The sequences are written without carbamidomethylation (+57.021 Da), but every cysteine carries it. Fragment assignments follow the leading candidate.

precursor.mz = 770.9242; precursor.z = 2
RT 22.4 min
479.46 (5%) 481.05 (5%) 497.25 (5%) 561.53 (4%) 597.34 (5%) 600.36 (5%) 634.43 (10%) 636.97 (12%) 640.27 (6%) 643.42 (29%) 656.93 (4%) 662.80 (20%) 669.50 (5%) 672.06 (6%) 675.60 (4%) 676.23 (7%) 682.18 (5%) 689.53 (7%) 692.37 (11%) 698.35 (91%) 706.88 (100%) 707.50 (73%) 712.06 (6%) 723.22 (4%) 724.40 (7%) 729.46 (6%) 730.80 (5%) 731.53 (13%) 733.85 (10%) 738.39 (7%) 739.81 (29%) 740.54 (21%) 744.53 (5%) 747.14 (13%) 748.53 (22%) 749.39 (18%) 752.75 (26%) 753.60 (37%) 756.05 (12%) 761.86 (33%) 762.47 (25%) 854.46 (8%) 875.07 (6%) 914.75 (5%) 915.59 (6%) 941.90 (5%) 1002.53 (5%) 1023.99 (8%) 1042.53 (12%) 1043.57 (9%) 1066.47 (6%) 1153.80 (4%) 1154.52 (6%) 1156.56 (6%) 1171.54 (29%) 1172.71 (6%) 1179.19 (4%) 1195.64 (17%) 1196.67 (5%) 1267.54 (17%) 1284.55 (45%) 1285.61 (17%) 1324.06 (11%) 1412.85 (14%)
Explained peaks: y4+ (497.25) | y7+ +PFI (854.46) | y9+ +TS (1042.53) | y10+ +E (1171.54) | y11+ +L (1284.55) | y12+ +K (1412.85) | y12++ (706.88) | b5+ (600.36) | b10+ (1195.64) | y10-NH3+ (1154.52) | y11-NH3+ (1267.54) | b6-H2O+ (669.50) | b12++ or y12-H2O++ (698.35) | precursor-H2O++ (761.86) | y9+ 13C (1043.57) | y10+ 13C (1172.71) | b10+ 13C (1196.67) | y11+ 13C (1285.61)
Best hit: KKLETSPFIEQAK + a sodium ion in place of a proton (+21.982 Da) (site open)
Posterior probability: 90%
Taxon: Trypanosoma brucei | Observed mass: 1539.834 Da

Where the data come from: The sample under study is from Trypanosoma brucei. Sample details: material: cell lysate; treatment: affinity pull-down with TbUMSBP2 bait; extract: high-salt eluate, SDS-PAGE gel band, tryptic digest. enzyme=trypsin. Peptides were fragmented with CID and the spectra were recorded on LTQ Orbitrap. Fragment masses are of low resolution, good to about 0.5 m/z.